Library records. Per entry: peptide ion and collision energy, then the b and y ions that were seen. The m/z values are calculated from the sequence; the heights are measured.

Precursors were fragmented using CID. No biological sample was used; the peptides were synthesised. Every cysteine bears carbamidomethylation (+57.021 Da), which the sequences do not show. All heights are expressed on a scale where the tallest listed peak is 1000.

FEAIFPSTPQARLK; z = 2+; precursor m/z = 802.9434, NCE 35
260.197	3 (y2)
277.118	107 (b2)
348.155	185 (b3)
407.251	3 (y7(2+))
416.298	30 (y3)
461.239	85 (b4)
487.335	11 (y4)
499.293	89 (y9(2+))
572.827	107 (y10(2+))
608.308	65 (b5)
615.394	13 (y5)
629.369	47 (y11(2+))
664.888	204 (y12(2+))
705.361	8 (b6)
712.446	162 (y6)
729.409	24 (y13(2+))
729.891	24 (b13(2+))
792.393	5 (b7)
813.494	30 (y7)
893.440	19 (b8)
900.526	53 (y8)
990.493	1 (b9)
997.579	1000 (y9)
1118.552	1 (b10)
1144.647	336 (y10)
1189.589	4 (b11)
1257.731	15 (y11)
1328.769	15 (y12)
1345.690	8 (b12)
1458.774	14 (b13)

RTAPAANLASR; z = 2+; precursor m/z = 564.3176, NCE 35
175.119	287 (y1)
258.156	33 (b2)
262.151	92 (y2)
284.664	67 (b6(2+))
316.180	118 (y6(2+))
329.193	263 (b3)
333.188	108 (y3)
341.685	89 (b7(2+))
351.698	13 (y7(2+))
398.227	258 (b8(2+))
400.225	207 (y8(2+))
426.246	54 (b4)
433.746	46 (b9(2+))
435.743	25 (y9(2+))
446.272	1000 (y4)
477.262	141 (b10(2+))
486.267	194 (y10(2+))
497.283	260 (b5)
560.315	17 (y5)
568.320	42 (b6)
631.352	70 (y6)
682.363	606 (b7)
702.389	145 (y7)
795.447	365 (b8)
799.442	616 (y8)
866.484	346 (b9)
870.479	404 (y9)
953.516	750 (b10)
971.527	839 (y10)

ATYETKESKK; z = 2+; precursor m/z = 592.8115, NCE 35
173.092	10 (b2)
275.208	42 (y2)
310.192	4 (y5(2+))
336.155	18 (b3)
347.674	1 (b6(2+))
360.716	19 (y6(2+))
362.240	173 (y3)
412.195	13 (b7(2+))
425.237	44 (y7(2+))
455.711	44 (b8(2+))
465.198	100 (b4)
491.282	149 (y4)
506.769	1000 (y8(2+))
519.759	141 (b9(2+))
557.293	404 (y9(2+))
566.246	256 (b5)
619.377	144 (y5)
694.341	84 (b6)
720.425	440 (y6)
823.383	268 (b7)
849.468	226 (y7)
910.415	150 (b8)
1012.531	200 (y8)
1038.510	405 (b9)
1113.579	3 (y9)

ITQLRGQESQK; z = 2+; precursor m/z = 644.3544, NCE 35
215.139	38 (b2)
275.171	36 (y2)
310.156	20 (y5(2+))
335.206	5 (b6(2+))
343.198	59 (b3)
362.203	524 (y3)
399.235	3 (b7(2+))
456.282	37 (b4)
463.756	51 (b8(2+))
473.259	113 (y8(2+))
491.246	132 (y4)
507.272	85 (b9(2+))
537.289	369 (y9(2+))
571.302	50 (b10(2+))
587.812	573 (y10(2+))
612.383	333 (b5)
619.305	28 (y5)
669.404	51 (b6)
676.326	242 (y6)
797.463	344 (b7)
832.427	144 (y7)
926.505	1000 (b8)
945.511	159 (y8)
1013.537	358 (b9)
1073.570	132 (y9)
1141.596	625 (b10)
1174.617	26 (y10)

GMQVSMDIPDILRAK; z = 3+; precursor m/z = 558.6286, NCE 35
189.069	54 (b2)
218.150	6 (y2)
244.171	12 (y4(2+))
317.128	134 (b3)
358.227	8 (y6(2+))
374.251	10 (y3)
406.753	33 (y7(2+))
416.196	101 (b4)
463.295	86 (y8(2+))
487.335	29 (y4)
503.228	62 (b5)
520.809	78 (y9(2+))
586.329	121 (y10(2+))
600.419	13 (y5)
629.845	731 (y11(2+))
634.269	11 (b6)
679.379	445 (y12(2+))
715.446	43 (y6)
728.868	51 (b13(2+))
743.408	1000 (y13(2+))
749.296	16 (b7)
764.387	20 (b14(2+))
808.929	6 (y14(2+))
812.499	10 (y7)
862.380	7 (b8)
925.583	4 (y8)
959.432	3 (b9)
1074.459	1 (b10)
1171.650	1 (y10)
1258.682	1 (y11)

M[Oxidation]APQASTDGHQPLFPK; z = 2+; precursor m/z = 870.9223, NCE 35
244.166	37 (y2)
316.133	19 (b3)
391.234	233 (y3)
444.191	52 (b4)
504.318	25 (y4)
506.711	7 (b10(2+))
515.228	120 (b5)
519.772	6 (y9(2+))
570.296	10 (y10(2+))
570.741	10 (b11(2+))
601.371	1000 (y5)
602.260	371 (b6)
619.267	25 (b12(2+))
649.330	39 (y12(2+))
675.809	43 (b13(2+))
703.308	35 (b7)
713.360	90 (y13(2+))
729.429	158 (y6)
749.343	246 (b14(2+))
797.870	147 (b15(2+))
818.335	165 (b8)
875.356	9 (b9)
923.510	472 (y8)
1012.415	241 (b10)
1038.537	179 (y9)
1139.584	213 (y10)
1140.474	846 (b11)
1226.616	452 (y11)
1237.527	24 (b12)
1297.654	220 (y12)
1350.611	242 (b13)
1425.712	31 (y13)
1497.679	863 (b14)
1522.765	131 (y14)
1594.732	29 (b15)

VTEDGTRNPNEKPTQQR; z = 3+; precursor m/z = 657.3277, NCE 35
201.123	16 (b2)
216.122	5 (y3(2+))
303.178	8 (y2)
315.172	40 (y5(2+))
330.166	2 (b3)
379.219	64 (y6(2+))
380.185	6 (b7(2+))
431.236	13 (y3)
437.207	8 (b8(2+))
443.741	11 (y7(2+))
445.193	35 (b4)
485.733	7 (b9(2+))
502.214	3 (b5)
532.284	40 (y4)
542.755	22 (b10(2+))
549.289	121 (y9(2+))
603.262	5 (b6)
606.310	28 (y10(2+))
607.276	61 (b11(2+))
629.337	1000 (y5)
671.323	10 (b12(2+))
684.361	27 (y11(2+))
719.850	17 (b13(2+))
734.884	30 (y12(2+))
757.432	89 (y6)
759.363	45 (b7)
763.395	384 (y13(2+))
770.374	12 (b14(2+))
820.909	275 (y14(2+))
834.403	6 (b15(2+))
873.406	124 (b8)
885.430	546 (y15(2+))
886.474	133 (y7)
898.432	25 (b16(2+))
935.954	229 (y16(2+))
970.459	3 (b9)
1000.517	9 (y8)
1084.502	39 (b10)
1097.570	15 (y9)
1211.613	3 (y10)
1213.544	130 (b11)
1341.639	17 (b12)

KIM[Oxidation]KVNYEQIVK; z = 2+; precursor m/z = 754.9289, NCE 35
242.186	24 (b2)
246.181	117 (y2)
359.265	66 (y3)
365.718	6 (b6(2+))
389.222	104 (b3)
390.219	39 (y6(2+))
487.324	125 (y4)
517.317	107 (b4)
560.822	36 (y9(2+))
575.800	103 (b9(2+))
616.366	259 (y5)
616.385	259 (b5)
632.342	170 (b10(2+))
634.339	658 (y10(2+))
681.876	452 (b11(2+))
690.881	1000 (y11(2+))
730.428	357 (b6)
779.430	87 (y6)
893.473	583 (y7)
893.491	583 (b7)
992.541	473 (y8)
1022.534	171 (b8)
1120.636	226 (y9)
1150.593	56 (b9)
1263.677	134 (b10)
1267.672	109 (y10)
1362.745	115 (b11)
1380.755	27 (y11)

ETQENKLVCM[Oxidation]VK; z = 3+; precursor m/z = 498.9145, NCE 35
147.113	11 (y1)
197.112	4 (y3(2+))
231.098	26 (b2)
246.181	14 (y2)
277.127	68 (y4(2+))
326.661	151 (y5(2+))
359.156	15 (b3)
365.672	8 (b6(2+))
383.204	83 (y6(2+))
393.217	45 (y3)
422.214	211 (b7(2+))
447.251	184 (y7(2+))
471.748	106 (b8(2+))
488.199	33 (b4)
504.272	220 (y8(2+))
551.763	8 (b9(2+))
553.247	1000 (y4)
568.794	614 (y9(2+))
625.281	21 (b10(2+))
632.823	216 (y10(2+))
652.316	610 (y5)
683.347	19 (y11(2+))
730.337	13 (b6)
765.400	76 (y6)
843.421	7 (b7)
942.489	2 (b8)

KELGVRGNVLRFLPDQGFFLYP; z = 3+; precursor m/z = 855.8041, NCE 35
258.145	1 (b2)
264.163	1 (b5(2+))
279.134	43 (y2)
342.214	1 (b6(2+))
371.229	2 (b3)
392.218	5 (y3)
428.250	1 (b4)
477.280	1 (b9(2+))
527.319	3 (b5)
533.822	2 (b10(2+))
539.286	5 (y4)
611.873	9 (b11(2+))
683.420	6 (b6)
685.407	9 (b12(2+))
686.355	3 (y5)
740.441	9 (b7)
741.949	114 (b13(2+))
743.376	22 (y6)
750.388	5 (y12(2+))
790.475	11 (b14(2+))
847.989	32 (b15(2+))
871.435	8 (y7)
912.018	32 (b16(2+))
913.485	9 (y15(2+))
940.529	20 (b17(2+))
953.553	8 (b9)
986.462	7 (y8)
1014.063	124 (b18(2+))
1020.047	4 (y17(2+))
1066.637	6 (b10)
1069.581	4 (y18(2+))
1083.515	18 (y9)
1087.597	245 (b19(2+))
1098.092	7 (y19(2+))
1144.139	1000 (b20(2+))
1154.634	14 (y20(2+))
1196.599	3 (y10)
1219.155	25 (y21(2+))
1222.738	3 (b11)
1225.671	900 (b21(2+))
1343.667	1 (y11)
1369.806	1 (b12)
1482.890	1 (b13)
1612.852	1 (y13)
1694.970	1 (b15)
1823.029	1 (b16)

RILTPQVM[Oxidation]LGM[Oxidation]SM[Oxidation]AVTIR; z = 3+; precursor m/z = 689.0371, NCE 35
195.129	3 (y3(2+))
270.192	6 (b2)
280.182	1 (y5(2+))
288.203	45 (y2)
291.192	3 (b5(2+))
355.221	12 (b6(2+))
383.277	56 (b3)
389.251	454 (y3)
397.215	16 (y7(2+))
404.756	42 (b7(2+))
470.733	32 (y8(2+))
478.273	158 (b8(2+))
484.324	152 (b4)
488.319	78 (y4)
499.244	61 (y9(2+))
534.815	193 (b9(2+))
555.786	149 (y10(2+))
559.356	98 (y5)
563.326	109 (b10(2+))
581.377	13 (b5)
629.304	132 (y11(2+))
636.844	113 (b11(2+))
680.360	172 (b12(2+))
706.392	49 (y6)
709.436	85 (b6)
742.867	7 (y13(2+))
753.878	72 (b13(2+))
789.396	189 (b14(2+))
791.393	285 (y14(2+))
793.424	114 (y7)
808.504	90 (b7)
838.930	1000 (b15(2+))
841.917	79 (y15(2+))
889.454	187 (b16(2+))
898.459	19 (y16(2+))
940.459	101 (y8)
955.001	4 (y17(2+))
955.539	95 (b8)
997.481	225 (y9)
1068.623	44 (b9)
1110.565	77 (y10)
1125.645	23 (b10)
1257.600	28 (y11)
1272.680	7 (b11)
1356.668	3 (y12)
1359.712	1 (b12)
1484.727	1 (y13)
1506.748	1 (b13)

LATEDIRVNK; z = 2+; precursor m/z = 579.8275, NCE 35
185.128	56 (b2)
261.156	46 (y2)
286.176	45 (b3)
315.208	20 (y5(2+))
360.224	42 (y3)
372.722	31 (y6(2+))
400.219	6 (b7(2+))
415.219	21 (b4)
437.243	48 (y7(2+))
487.767	1000 (y8(2+))
506.775	34 (b9(2+))
516.325	143 (y4)
523.285	375 (y9(2+))
530.246	120 (b5)
629.409	403 (y5)
643.330	14 (b6)
744.436	276 (y6)
799.431	82 (b7)
873.479	167 (y7)
898.499	93 (b8)
974.527	280 (y8)
1012.542	130 (b9)
1045.564	33 (y9)

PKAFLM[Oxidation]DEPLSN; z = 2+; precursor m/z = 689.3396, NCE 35
220.093	68 (y2)
226.155	63 (b2)
297.192	24 (b3)
333.177	17 (y3)
410.207	33 (b7(2+))
430.230	463 (y4)
444.261	93 (b4)
474.728	16 (b8(2+))
523.255	177 (b9(2+))
557.345	297 (b5)
559.272	106 (y5)
579.797	347 (b10(2+))
623.313	529 (b11(2+))
674.299	27 (y6)
704.380	171 (b6)
819.407	328 (b7)
821.335	96 (y7)
934.419	89 (y8)
948.450	1000 (b8)
1045.502	45 (b9)
1081.487	23 (y9)
1152.524	67 (y10)
1158.586	465 (b10)
1245.618	64 (b11)
1280.619	6 (y11)